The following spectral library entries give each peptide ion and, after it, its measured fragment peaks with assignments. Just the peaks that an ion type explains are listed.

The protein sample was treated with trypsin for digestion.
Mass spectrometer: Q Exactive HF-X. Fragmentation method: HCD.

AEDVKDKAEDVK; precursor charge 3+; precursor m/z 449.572
102.057   19 <Imm-E>
129.104   81 <y1-H2O>
130.088   41 <y1-NH3>
147.115   65 <y1>
173.095   84 <a2>
201.090   43 <b2>
228.174   11 <y2-H2O>
245.081   8 <int ED>
246.185   100 <y2>
316.118   20 <b3>
361.211   6 <y3>
466.762   15 <y8++>
490.256   6 <y4>
516.299   22 <y9++>
551.264   25 <b10++>
561.297   11 <y5>
565.299   6 <y10-NH3++>
573.812   53 <y10++>
629.328   14 <y11-H2O++>
638.334   27 <y11++>
786.409   14 <b7>
804.425   12 <y7>
932.512   6 <y8>
ID confidence: 0.99

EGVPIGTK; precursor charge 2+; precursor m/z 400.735
102.057   6 <a1>
129.104   73 <y1-H2O>
130.088   9 <y1-NH3>
147.115   22 <y1>
159.079   4 <a2>
169.063   13 <b2-H2O>
183.152   30 <int PI-CO>
187.074   28 <b2>
197.131   6 <int VP>
211.147   8 <int PI>
248.164   5 <y2>
258.167   94 <y5++>
268.133   4 <b3-H2O>
268.170   5 <int PIG>
286.143   4 <b3>
287.176   3 <y3-H2O>
305.186   45 <y3>
365.188   3 <b4-H2O>
383.199   6 <b4>
418.273   19 <y4>
497.314   8 <y5-H2O>
515.326   100 <y5>
614.398   4 <y6>
671.416   3 <y7>
ID confidence: 0.99

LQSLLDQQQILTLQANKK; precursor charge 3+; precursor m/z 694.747
101.073   23 <Imm-Q>
129.104   62 <y1-H2O>
130.088   24 <y1-NH3>
147.115   55 <y1>
225.127   45 <b2-NH3>
242.153   100 <b2>
311.176   19 <b3-H2O>
329.187   28 <b3>
460.295   21 <y4>
698.407   19 <y12-NH3++>
764.437   49 <y13++>
802.490   47 <y7>
820.984   35 <y14++>
915.576   59 <y8>
921.041   85 <y16++>
1028.660   33 <y9>
1156.727   19 <y10>
ID confidence: 0.99